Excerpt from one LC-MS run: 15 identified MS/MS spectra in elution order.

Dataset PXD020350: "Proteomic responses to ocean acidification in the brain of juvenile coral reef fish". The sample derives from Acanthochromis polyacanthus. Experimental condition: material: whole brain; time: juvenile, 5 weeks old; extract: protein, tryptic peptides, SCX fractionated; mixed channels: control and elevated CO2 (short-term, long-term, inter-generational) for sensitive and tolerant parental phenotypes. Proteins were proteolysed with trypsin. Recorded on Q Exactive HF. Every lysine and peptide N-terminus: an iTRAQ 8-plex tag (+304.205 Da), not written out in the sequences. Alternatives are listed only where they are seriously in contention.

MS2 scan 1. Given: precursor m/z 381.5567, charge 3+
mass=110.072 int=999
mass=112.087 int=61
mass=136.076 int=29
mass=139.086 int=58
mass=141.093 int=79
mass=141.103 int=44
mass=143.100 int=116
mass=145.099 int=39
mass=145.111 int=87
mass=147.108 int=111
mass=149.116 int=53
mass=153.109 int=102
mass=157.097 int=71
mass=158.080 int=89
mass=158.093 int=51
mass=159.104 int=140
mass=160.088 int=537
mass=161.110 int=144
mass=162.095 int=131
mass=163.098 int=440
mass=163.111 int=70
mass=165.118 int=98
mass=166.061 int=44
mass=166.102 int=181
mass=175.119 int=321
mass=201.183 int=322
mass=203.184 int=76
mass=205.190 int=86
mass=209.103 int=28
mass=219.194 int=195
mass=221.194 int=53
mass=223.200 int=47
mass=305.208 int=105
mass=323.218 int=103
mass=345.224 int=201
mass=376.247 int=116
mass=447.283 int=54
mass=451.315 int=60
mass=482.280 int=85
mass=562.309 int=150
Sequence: AADVHAVR
ID confidence: near certain, 99%
Other contenders: none
PTMs: only the fixed ones | Theoretical neutral mass: 1141.6511 Da
Interpreted peaks: {"imm(H)": 110.072, "imm(R-NH3)": 112.087, "y1-NH3+": 158.093, "y1+": 175.119, "whole tag": 305.208, "y3+": 345.224, "b1+": 376.247, "b2+": 447.283, "y4+": 482.280, "b3+": 562.309}

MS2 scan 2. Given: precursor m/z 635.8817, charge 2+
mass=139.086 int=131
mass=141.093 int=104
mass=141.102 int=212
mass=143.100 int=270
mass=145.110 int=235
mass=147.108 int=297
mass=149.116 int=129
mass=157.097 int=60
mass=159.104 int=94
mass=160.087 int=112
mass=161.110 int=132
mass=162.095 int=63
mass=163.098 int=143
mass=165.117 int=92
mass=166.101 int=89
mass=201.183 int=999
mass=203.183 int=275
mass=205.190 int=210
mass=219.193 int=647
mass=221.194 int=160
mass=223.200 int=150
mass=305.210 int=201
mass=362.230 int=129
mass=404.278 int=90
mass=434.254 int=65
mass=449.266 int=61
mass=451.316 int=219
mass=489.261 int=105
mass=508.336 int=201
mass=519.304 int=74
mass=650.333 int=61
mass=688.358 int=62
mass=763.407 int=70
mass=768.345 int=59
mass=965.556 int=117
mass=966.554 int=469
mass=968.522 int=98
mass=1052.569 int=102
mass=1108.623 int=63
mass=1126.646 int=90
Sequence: GSGGSLGK
ID confidence: very likely, 90%
Other contenders: none
PTMs: only the fixed ones | Theoretical neutral mass: 1269.7502 Da | Protein: Secretory carrier-associated membrane protein (A0A3Q1EX47) | Protein's organism: Acanthochromis polyacanthus
Interpreted peaks: {"whole tag": 305.210, "b1+": 362.230, "b2+": 449.266, "y1+": 451.316, "y2+": 508.336, "b5+": 650.333, "b6+": 763.407}

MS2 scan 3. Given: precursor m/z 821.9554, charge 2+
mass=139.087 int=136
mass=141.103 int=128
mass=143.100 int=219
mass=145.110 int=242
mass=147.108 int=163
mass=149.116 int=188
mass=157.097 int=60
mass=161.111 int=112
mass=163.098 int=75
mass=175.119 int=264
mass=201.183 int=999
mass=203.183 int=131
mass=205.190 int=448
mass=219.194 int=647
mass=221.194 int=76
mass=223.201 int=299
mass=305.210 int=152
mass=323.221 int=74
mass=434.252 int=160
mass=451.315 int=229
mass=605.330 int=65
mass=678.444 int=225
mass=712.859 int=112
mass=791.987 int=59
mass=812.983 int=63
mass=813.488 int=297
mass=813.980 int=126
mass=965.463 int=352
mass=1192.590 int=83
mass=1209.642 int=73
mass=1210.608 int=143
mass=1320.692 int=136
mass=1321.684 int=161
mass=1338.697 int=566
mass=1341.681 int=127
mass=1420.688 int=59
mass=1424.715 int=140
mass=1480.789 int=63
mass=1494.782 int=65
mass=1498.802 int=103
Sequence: EMREDGGLK
ID confidence: very likely, 90%
Other contenders: none
PTMs: only the fixed ones | Theoretical neutral mass: 1641.8970 Da | Protein: Glutamine synthetase (A0A3Q1FN34) | Protein's organism: Acanthochromis polyacanthus
Interpreted peaks: {"whole tag": 305.210, "b1+": 434.252, "y1+": 451.315, "y8++": 605.330, "y4+": 678.444, "b5+": 965.463, "b8+": 1192.590, "y8+": 1209.642}

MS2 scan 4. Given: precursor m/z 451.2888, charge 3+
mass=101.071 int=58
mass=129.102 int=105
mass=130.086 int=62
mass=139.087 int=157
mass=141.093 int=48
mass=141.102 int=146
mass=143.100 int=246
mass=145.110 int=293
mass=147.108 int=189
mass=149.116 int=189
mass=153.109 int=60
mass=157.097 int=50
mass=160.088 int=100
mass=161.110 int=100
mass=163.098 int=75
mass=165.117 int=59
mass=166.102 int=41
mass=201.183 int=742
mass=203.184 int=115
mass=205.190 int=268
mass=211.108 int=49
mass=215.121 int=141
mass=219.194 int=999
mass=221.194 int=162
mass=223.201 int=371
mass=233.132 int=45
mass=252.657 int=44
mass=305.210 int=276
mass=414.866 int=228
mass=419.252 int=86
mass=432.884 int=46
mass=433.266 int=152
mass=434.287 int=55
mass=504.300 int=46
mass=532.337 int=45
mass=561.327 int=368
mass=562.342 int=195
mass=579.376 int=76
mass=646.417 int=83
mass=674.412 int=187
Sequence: QAGLVQK
ID confidence: near certain, 99%
Other contenders: none
PTMs: only the fixed ones | Theoretical neutral mass: 1350.8445 Da
Interpreted peaks: {"imm(Q)": 101.071, "whole tag": 305.210, "b1+": 433.266, "y1-NH3+": 434.287, "b2+": 504.300, "b3+": 561.327, "y2-NH3+": 562.342, "y2+": 579.376, "a4+": 646.417, "b4+": 674.412}

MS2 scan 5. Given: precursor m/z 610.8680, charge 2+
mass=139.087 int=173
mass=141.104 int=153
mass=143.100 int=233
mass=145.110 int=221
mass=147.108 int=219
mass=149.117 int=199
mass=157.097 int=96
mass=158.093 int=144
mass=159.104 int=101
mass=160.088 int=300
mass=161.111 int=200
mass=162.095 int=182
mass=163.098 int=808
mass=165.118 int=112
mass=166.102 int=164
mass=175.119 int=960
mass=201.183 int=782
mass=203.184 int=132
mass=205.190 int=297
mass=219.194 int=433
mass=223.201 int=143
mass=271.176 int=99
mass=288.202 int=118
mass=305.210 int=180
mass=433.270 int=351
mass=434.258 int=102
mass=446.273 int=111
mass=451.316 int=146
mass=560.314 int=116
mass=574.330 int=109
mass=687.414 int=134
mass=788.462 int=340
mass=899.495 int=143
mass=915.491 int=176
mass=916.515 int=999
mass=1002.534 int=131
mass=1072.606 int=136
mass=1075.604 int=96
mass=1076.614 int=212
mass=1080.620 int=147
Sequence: QTLQSAIR
ID confidence: near certain, 99%
Other contenders: none
PTMs: only the fixed ones | Theoretical neutral mass: 1219.7191 Da
Interpreted peaks: {"y1-NH3+": 158.093, "y1+": 175.119, "y2-NH3+": 271.176, "y2+": 288.202, "whole tag": 305.210, "b1+": 433.270, "y4+": 446.273, "y5+": 574.330, "y6+": 687.414, "y7+": 788.462}

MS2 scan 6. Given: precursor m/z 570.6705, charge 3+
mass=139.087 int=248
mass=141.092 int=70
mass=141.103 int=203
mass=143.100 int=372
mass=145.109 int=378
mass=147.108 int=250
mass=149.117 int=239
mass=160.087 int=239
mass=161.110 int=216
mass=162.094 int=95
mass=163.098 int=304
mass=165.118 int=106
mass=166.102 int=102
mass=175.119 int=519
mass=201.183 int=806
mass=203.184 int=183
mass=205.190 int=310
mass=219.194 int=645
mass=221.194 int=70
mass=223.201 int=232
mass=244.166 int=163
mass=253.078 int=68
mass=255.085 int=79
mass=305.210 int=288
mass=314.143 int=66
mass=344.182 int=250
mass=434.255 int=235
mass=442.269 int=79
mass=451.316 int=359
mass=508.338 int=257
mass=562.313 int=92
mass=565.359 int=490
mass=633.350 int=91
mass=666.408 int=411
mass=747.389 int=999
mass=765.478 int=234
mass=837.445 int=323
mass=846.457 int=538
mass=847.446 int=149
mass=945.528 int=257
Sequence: EAGANVVVTGGK
ID confidence: near certain, 99%
Other contenders: none
PTMs: only the fixed ones | Theoretical neutral mass: 1708.9933 Da
Interpreted peaks: {"whole tag": 305.210, "internal AGAN": 314.143, "b1+": 434.255, "y1+": 451.316, "y2+": 508.338, "b3+": 562.313, "y3+": 565.359, "b4+": 633.350, "y4+": 666.408, "b5+": 747.389, "y5+": 765.478, "b6+": 846.457, "b7+": 945.528}

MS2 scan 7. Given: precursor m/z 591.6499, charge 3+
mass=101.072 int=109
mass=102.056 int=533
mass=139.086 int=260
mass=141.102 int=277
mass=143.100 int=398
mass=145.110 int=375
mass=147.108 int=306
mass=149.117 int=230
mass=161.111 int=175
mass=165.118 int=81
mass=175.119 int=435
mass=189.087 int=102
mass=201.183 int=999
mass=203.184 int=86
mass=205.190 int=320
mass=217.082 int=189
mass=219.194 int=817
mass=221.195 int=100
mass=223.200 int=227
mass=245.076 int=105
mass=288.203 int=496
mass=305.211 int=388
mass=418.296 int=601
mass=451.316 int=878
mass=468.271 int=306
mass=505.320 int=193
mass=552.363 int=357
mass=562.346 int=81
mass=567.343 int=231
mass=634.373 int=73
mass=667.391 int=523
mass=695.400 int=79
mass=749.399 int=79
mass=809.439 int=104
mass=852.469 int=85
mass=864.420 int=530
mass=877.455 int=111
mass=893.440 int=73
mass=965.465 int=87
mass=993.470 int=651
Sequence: ISEDDEIDTK
ID confidence: near certain, 99%
Other contenders: none
PTMs: only the fixed ones | Theoretical neutral mass: 1771.9301 Da | Protein: Astrocytic phosphoprotein PEA-15 (A0A3Q1FWW5) | Protein's organism: Acanthochromis polyacanthus
Interpreted peaks: {"imm(E)": 102.056, "whole tag": 305.211, "b1+": 418.296, "y1+": 451.316, "b2+": 505.320, "y2+": 552.363, "b3+": 634.373, "y3+": 667.391, "b4+": 749.399, "b5+": 864.420, "a6+": 965.465, "b6+": 993.470}

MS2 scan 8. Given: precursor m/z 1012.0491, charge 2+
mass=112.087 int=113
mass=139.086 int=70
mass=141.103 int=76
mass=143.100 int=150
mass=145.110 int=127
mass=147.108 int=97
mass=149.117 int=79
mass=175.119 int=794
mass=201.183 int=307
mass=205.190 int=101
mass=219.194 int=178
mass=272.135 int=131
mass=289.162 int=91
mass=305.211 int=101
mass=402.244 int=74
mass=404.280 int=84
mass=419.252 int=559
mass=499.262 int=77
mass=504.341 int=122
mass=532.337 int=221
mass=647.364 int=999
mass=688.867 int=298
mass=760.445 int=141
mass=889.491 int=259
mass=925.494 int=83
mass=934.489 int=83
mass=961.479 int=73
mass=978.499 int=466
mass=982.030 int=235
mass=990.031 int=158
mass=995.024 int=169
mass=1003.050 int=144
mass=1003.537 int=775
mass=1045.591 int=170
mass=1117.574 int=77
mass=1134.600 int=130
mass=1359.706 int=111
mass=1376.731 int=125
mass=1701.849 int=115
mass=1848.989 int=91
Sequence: NLDIERPTYTNLNR
ID confidence: near certain, 99%
Other contenders: none
PTMs: only the fixed ones | Theoretical neutral mass: 2022.0801 Da
Interpreted peaks: {"imm(R-NH3)": 112.087, "y1+": 175.119, "y2-NH3+": 272.135, "y2+": 289.162, "whole tag": 305.211, "y3+": 402.244, "b1+": 419.252, "y4-NH3+": 499.262, "a2+": 504.341, "b2+": 532.337, "b3+": 647.364, "y11++": 688.867, "b4+": 760.445, "b5+": 889.491, "y8-NH3+": 961.479, "y8+": 978.499, "precursor-H2O++": 1003.050, "precursor-NH3++": 1003.537, "b6+": 1045.591, "y9-NH3+": 1117.574, "y9+": 1134.600, "y11-NH3+": 1359.706, "y11+": 1376.731, "b13+": 1848.989}

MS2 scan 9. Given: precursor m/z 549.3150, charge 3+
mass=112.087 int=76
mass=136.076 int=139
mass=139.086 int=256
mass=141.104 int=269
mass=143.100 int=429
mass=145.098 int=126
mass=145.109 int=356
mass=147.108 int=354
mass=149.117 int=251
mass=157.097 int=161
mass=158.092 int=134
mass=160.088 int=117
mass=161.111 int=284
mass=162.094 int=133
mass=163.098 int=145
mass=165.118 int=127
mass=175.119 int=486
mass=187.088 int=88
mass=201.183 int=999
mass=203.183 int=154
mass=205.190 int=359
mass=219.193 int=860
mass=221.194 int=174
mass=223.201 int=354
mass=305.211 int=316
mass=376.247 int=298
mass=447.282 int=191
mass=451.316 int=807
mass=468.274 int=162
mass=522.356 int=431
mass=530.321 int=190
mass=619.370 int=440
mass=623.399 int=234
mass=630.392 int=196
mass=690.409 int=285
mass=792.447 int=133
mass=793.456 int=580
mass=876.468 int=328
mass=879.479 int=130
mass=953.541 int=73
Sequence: AATAAADFTAK
ID confidence: near certain, 99%
Other contenders: none
PTMs: only the fixed ones | Theoretical neutral mass: 1644.9296 Da | Protein: Serine-threonine kinase receptor-associated protein (A0A3Q1FXH3) | Protein's organism: Acanthochromis polyacanthus
Interpreted peaks: {"whole tag": 305.211, "b1+": 376.247, "b2+": 447.282, "y1+": 451.316, "y2+": 522.356, "b3-H2O+": 530.321, "b4+": 619.370, "y3+": 623.399, "b5+": 690.409, "b7+": 876.468}

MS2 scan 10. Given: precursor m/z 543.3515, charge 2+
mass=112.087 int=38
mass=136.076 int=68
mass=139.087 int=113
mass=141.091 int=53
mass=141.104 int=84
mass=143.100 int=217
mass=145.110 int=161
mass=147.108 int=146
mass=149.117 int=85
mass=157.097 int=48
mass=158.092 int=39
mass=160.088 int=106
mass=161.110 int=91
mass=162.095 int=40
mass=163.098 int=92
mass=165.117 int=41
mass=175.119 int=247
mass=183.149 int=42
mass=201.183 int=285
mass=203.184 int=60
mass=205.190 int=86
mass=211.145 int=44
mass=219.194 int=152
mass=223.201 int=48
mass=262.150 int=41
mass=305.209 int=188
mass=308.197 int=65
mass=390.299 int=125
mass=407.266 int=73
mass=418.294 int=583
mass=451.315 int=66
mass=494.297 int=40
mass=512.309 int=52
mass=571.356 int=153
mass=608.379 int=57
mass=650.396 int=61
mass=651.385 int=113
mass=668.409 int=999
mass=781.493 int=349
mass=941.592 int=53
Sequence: LPPIVSR
ID confidence: very likely, 95%
Other contenders: none
PTMs: only the fixed ones | Theoretical neutral mass: 1084.6911 Da
Interpreted peaks: {"imm(R-NH3)": 112.087, "y1-NH3+": 158.092, "y1+": 175.119, "internal PI-CO": 183.149, "internal PI": 211.145, "y2+": 262.150, "internal PPI": 308.197, "a1+": 390.299, "internal PPIV": 407.266, "b1+": 418.294, "internal PPIVS": 494.297, "y5+": 571.356, "y6-H2O+": 650.396, "y6-NH3+": 651.385, "y6+": 668.409}

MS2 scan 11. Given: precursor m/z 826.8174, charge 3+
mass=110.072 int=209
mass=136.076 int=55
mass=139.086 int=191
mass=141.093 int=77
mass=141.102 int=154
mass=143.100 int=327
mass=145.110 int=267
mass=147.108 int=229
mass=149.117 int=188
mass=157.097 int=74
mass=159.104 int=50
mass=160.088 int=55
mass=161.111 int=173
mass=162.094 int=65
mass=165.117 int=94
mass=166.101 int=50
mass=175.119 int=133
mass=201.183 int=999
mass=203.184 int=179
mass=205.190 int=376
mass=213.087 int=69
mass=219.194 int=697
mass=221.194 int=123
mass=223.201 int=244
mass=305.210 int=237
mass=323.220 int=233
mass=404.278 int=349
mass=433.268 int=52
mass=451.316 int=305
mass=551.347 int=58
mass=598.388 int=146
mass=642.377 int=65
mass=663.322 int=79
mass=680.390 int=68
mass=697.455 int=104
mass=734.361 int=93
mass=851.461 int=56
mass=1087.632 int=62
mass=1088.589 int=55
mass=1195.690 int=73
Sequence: VFEGNKPSNSIVFK
ID confidence: near certain, 99%
Other contenders: none
PTMs: only the fixed ones | Theoretical neutral mass: 2477.4410 Da
Interpreted peaks: {"whole tag": 305.210, "b1+": 404.278, "y1+": 451.316, "b2+": 551.347, "y2+": 598.388, "b6++": 642.377, "b3+": 680.390, "y3+": 697.455, "b5+": 851.461, "y8+": 1195.690}

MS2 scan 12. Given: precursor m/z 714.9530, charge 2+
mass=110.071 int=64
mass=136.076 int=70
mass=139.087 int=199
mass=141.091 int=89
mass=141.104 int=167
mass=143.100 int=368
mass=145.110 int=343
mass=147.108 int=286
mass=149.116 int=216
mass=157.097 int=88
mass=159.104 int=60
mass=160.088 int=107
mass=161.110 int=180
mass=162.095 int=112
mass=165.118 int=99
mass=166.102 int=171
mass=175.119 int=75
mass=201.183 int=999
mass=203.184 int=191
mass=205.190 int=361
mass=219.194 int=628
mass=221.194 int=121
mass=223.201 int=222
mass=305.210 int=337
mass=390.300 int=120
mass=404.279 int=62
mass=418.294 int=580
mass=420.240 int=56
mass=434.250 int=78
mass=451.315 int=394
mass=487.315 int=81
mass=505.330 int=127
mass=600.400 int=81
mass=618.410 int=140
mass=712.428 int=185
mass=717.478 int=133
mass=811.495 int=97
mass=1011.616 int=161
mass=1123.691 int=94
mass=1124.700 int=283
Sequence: ISLVGGFK
ID confidence: near certain, 99%
Other contenders: none
PTMs: only the fixed ones | Theoretical neutral mass: 1427.8962 Da
Interpreted peaks: {"whole tag": 305.210, "a1+": 390.300, "b1+": 418.294, "y1+": 451.315, "b2-H2O+": 487.315, "b2+": 505.330, "b3-H2O+": 600.400, "b3+": 618.410, "y4+": 712.428, "b4+": 717.478, "y5+": 811.495, "y7+": 1011.616}

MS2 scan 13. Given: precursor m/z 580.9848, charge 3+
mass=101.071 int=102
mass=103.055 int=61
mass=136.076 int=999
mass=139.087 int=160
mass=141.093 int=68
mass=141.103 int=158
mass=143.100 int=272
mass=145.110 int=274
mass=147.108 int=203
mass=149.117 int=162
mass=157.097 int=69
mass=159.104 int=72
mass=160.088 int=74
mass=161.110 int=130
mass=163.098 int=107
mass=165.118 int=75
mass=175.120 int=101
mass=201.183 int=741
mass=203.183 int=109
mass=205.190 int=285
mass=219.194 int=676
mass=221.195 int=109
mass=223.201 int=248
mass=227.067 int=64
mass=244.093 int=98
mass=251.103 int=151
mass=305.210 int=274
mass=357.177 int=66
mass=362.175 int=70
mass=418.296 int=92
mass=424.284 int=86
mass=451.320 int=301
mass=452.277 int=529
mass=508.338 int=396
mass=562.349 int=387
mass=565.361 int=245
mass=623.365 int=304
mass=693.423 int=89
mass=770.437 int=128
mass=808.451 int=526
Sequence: FLQDYFDGK
ID confidence: near certain, 99%
Other contenders: none
PTMs: only the fixed ones | Theoretical neutral mass: 1739.9344 Da | Protein: Protein disulfide-isomerase (A0A3Q1H9U4) | Protein's organism: Acanthochromis polyacanthus
Interpreted peaks: {"imm(Q)": 101.071, "imm(Y)": 136.076, "whole tag": 305.210, "internal LQD": 357.177, "a1+": 424.284, "y1+": 451.320, "b1+": 452.277, "y2+": 508.338, "b2+": 565.361, "y3+": 623.365, "b3+": 693.423, "y4+": 770.437, "b4+": 808.451}

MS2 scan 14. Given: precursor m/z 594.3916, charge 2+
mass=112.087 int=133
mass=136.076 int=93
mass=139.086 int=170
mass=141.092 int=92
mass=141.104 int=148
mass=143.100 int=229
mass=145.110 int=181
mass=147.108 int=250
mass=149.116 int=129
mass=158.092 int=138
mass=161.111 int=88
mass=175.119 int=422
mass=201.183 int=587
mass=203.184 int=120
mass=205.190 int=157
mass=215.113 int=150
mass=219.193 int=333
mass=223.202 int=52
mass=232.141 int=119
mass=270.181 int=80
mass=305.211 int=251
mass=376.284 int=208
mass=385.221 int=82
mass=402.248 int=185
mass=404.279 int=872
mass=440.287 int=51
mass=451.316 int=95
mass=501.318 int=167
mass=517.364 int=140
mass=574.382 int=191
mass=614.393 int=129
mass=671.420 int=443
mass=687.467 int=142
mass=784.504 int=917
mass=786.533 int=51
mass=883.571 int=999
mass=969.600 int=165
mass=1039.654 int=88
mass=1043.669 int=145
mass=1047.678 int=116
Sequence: VLGIVGLGR
ID confidence: near certain, 99%
Other contenders: none
PTMs: only the fixed ones | Theoretical neutral mass: 1186.7704 Da | Protein: D-3-phosphoglycerate dehydrogenase (A0A3Q1EEK0) | Protein's organism: Acanthochromis polyacanthus
Interpreted peaks: {"imm(R-NH3)": 112.087, "y1-NH3+": 158.092, "y1+": 175.119, "y2-NH3+": 215.113, "y2+": 232.141, "internal GIV": 270.181, "whole tag": 305.211, "a1+": 376.284, "y4-NH3+": 385.221, "y4+": 402.248, "b1+": 404.279, "y5+": 501.318, "b2+": 517.364, "b3+": 574.382, "y6+": 614.393, "y7+": 671.420, "b4+": 687.467, "y8+": 784.504, "b5+": 786.533}

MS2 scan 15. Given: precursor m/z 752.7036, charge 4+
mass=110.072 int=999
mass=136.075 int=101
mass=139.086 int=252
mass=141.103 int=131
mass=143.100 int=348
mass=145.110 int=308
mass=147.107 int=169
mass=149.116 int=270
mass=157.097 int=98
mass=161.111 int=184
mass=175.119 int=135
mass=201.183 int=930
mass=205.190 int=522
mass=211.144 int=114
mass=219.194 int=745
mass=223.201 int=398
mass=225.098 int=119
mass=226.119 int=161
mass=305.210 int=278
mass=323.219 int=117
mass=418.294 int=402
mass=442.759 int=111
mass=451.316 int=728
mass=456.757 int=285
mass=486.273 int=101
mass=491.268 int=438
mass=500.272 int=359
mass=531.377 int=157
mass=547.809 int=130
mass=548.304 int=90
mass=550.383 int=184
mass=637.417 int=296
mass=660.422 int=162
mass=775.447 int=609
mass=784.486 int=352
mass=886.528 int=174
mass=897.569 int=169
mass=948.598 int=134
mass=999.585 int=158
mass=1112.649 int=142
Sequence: ILEDHSLPQIKDIIFSVK
ID confidence: near certain, 99%
Other contenders: none
PTMs: only the fixed ones | Theoretical neutral mass: 3006.7886 Da
Interpreted peaks: {"imm(H)": 110.072, "internal LP": 211.144, "internal HS": 225.098, "internal PQ": 226.119, "whole tag": 305.210, "b1+": 418.294, "y1+": 451.316, "b5++": 456.757, "b6-H2O++": 491.268, "b6++": 500.272, "b2+": 531.377, "b7-H2O++": 547.809, "y2+": 550.383, "y3+": 637.417, "b3+": 660.422, "b4+": 775.447, "y4+": 784.486, "internal PQIKD": 886.528, "y5+": 897.569, "y11++": 948.598, "b12++": 999.585, "b14++": 1112.649}